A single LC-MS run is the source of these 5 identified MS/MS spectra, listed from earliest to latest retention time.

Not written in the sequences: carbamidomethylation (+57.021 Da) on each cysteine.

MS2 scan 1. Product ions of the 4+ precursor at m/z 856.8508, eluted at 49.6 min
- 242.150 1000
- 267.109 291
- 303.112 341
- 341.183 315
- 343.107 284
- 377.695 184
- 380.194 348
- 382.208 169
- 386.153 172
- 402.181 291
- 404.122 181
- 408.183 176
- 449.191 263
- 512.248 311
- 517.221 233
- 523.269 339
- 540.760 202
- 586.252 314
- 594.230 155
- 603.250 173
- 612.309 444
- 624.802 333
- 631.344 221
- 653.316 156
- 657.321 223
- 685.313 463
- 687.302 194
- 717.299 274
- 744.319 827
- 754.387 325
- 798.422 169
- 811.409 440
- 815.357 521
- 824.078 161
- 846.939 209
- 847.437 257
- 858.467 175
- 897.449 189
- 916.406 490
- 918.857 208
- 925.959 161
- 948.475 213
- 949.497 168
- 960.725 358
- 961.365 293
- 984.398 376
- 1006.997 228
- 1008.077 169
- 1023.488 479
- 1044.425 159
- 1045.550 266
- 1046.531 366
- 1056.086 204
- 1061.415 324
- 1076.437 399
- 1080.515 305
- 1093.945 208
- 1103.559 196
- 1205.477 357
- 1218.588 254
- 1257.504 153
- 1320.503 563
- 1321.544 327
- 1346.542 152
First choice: IQCAAGYEQSEHNVCQDIDECTAGTHNCR as its M+1 isotope, probability 90%
Elemental formula: C134H207N45O53S4 | Bond coverage: 16 of 28
Ion assignments:
242.150,b(2)
267.109,int(EH)
303.112,int(CAA)
402.181,b(3)
404.122,int(CQD)
408.183,y(7)++
449.191,y(3)
586.252,y(4)
687.302,y(5)
717.299,y(12)++
744.319,y(6)
815.357,y(7)
916.406,y(8)
918.857,y(15)++
960.725,y(24)+++
984.398,y(25)+++
1008.077,y(26)+++
1061.415,y(27)+++
1076.437,y(9)
1093.945,y(18)++
1205.477,y(10)
1257.504,y(21)-NH3++
1320.503,y(11)

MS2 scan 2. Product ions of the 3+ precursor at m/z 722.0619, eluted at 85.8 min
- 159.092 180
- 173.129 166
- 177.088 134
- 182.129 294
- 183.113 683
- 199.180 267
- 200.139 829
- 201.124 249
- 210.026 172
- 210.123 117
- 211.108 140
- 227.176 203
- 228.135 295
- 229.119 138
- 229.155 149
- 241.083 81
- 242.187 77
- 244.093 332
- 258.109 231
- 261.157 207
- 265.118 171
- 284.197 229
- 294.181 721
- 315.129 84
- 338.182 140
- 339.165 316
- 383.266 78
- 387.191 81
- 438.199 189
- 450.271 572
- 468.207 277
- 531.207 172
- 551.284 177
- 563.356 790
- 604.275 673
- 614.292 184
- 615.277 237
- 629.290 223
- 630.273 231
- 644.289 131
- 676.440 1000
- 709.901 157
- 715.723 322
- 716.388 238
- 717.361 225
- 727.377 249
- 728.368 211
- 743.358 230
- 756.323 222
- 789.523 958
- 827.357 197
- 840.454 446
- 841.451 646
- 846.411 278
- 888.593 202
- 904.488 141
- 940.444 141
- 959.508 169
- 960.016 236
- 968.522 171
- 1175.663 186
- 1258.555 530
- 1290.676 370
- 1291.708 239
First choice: QVQEFLKDGDDVIIIGVFK as its M+1 isotope, probability 90%
Elemental formula: C100H159N23O30 | Bond coverage: 11 of 18
Ion assignments:
199.180,int(II-CO)
200.139,a(2)
210.123,b(2)-H2O
211.108,b(2)-NH3
227.176,int(II)
228.135,b(2)
242.187,int(LK)
258.109,int(QE)
261.157,int(FL)
284.197,int(IIG)
294.181,y(2)
338.182,b(3)-H2O
339.165,b(3)-NH3
383.266,int(IIGV)
450.271,y(4)
468.207,b(4)-NH3
563.356,y(5)
614.292,b(5)-H2O
615.277,b(5)-NH3
629.290,b(11)-H2O++
676.440,y(6)
709.901,y(13)++
715.723,precursor-H2O+++
727.377,b(6)-H2O
728.368,b(6)-NH3
789.523,y(7)
888.593,y(8)
904.488,y(16)++
959.508,y(17)-H2O++
960.016,y(17)-NH3++
968.522,y(17)++
1175.663,y(11)
1258.555,b(11)-NH3
1290.676,y(12)

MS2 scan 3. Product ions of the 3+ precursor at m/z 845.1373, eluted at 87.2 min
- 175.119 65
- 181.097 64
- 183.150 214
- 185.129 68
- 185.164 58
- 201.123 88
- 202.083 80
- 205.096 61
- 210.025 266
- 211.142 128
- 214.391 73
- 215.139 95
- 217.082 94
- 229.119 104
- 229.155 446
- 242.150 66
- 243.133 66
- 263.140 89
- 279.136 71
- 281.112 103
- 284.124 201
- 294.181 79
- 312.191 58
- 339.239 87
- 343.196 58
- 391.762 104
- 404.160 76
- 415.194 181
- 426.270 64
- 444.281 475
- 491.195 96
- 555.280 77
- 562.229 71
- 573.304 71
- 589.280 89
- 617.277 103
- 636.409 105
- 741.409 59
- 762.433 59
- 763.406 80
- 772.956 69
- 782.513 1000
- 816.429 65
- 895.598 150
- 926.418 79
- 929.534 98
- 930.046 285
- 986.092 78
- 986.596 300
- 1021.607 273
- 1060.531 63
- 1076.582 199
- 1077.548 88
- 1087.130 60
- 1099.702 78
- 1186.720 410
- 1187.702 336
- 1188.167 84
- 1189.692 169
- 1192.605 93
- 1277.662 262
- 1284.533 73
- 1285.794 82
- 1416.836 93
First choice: SASNMAIVDVKMVSGFIPLKPTVK as its M+1 isotope, probability 90%
Elemental formula: C114H194N28O32S2 | Bond coverage: 9 of 23
Ion assignments:
185.129,int(AI)
201.123,int(TV)
202.083,int(SN)
205.096,int(GF)
229.155,y(2)-NH3
339.239,int(PLK)
343.196,int(DVK)
391.762,y(7)++
404.160,int(ASNM)
426.270,y(4)-H2O
444.281,y(4)
491.195,b(5)
562.229,b(6)
636.409,int(PLKPTV)
782.513,y(7)
895.598,y(8)
986.092,y(18)++
986.596,y(18)++ iso1
1021.607,y(19)++
1087.130,y(20)++
1186.720,y(11)
1285.794,y(12)
1416.836,y(13)

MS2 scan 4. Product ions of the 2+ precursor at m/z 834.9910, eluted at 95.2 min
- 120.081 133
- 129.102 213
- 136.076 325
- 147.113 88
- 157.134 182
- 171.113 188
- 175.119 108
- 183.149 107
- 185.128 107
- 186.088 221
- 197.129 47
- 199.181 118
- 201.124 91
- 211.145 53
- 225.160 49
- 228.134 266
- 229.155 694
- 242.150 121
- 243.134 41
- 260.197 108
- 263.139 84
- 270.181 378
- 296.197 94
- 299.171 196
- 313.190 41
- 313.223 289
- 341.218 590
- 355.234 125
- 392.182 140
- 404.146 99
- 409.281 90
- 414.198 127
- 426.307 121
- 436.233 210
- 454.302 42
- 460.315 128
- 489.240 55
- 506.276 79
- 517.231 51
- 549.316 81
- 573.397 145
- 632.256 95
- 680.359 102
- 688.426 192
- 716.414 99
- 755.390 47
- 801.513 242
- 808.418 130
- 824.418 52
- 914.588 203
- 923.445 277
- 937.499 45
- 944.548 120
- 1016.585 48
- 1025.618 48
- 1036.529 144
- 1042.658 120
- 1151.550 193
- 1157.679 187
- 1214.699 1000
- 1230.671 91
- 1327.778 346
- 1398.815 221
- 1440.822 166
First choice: IGVAIGDQILDLSIIK as its M+1 isotope, probability 90%
Elemental formula: C76H134N18O23 | Bond coverage: 13 of 15
Ion assignments:
129.102,y(1)-H2O
147.113,y(1)
171.113,b(2)
228.134,int(GVA)
242.150,int(AIG)
260.197,y(2)
270.181,b(3)
313.223,a(4)
341.218,b(4)
355.234,int(QIL)
414.198,int(IGDQ)
426.307,a(5)
454.302,b(5)
460.315,y(4)
573.397,y(5)
688.426,y(6)
801.513,y(7)
914.588,y(8)
1025.618,y(9)-NH3
1042.658,y(9)
1157.679,y(10)
1214.699,y(11)
1327.778,y(12)
1398.815,y(13)

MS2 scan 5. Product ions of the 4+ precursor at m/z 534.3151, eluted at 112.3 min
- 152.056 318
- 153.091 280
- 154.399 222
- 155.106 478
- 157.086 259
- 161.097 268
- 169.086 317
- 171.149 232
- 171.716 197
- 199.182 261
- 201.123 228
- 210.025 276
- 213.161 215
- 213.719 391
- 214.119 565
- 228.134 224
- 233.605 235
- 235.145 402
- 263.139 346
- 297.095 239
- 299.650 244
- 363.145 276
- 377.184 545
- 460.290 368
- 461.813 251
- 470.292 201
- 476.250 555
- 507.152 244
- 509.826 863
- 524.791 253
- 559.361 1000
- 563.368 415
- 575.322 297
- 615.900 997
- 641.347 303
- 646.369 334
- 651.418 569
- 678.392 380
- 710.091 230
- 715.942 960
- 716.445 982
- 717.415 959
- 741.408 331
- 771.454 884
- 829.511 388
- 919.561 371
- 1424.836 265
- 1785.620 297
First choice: VNYVVQEAIVVIKDIFRK as its M+1 isotope, probability 90%
Elemental formula: C100H165N25O26 | Bond coverage: 12 of 17
Ion assignments:
213.161,int(IV)
214.119,b(2)
228.134,int(VQ)
235.145,int(YV-CO)
263.139,int(YV)
377.184,b(3)
460.290,y(7)++
476.250,b(4)
509.826,y(8)++
559.361,y(9)++
563.368,y(4)
575.322,b(5)
615.900,y(10)++
651.418,y(11)++
678.392,y(5)
715.942,y(12)++
716.445,y(12)++ iso1
771.454,y(13)-NH3++
829.511,y(14)++
919.561,y(7)

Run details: This sample is of Homo sapiens origin. Peptides were produced with trypsin as the protease. Ion dissociation was performed by HCD.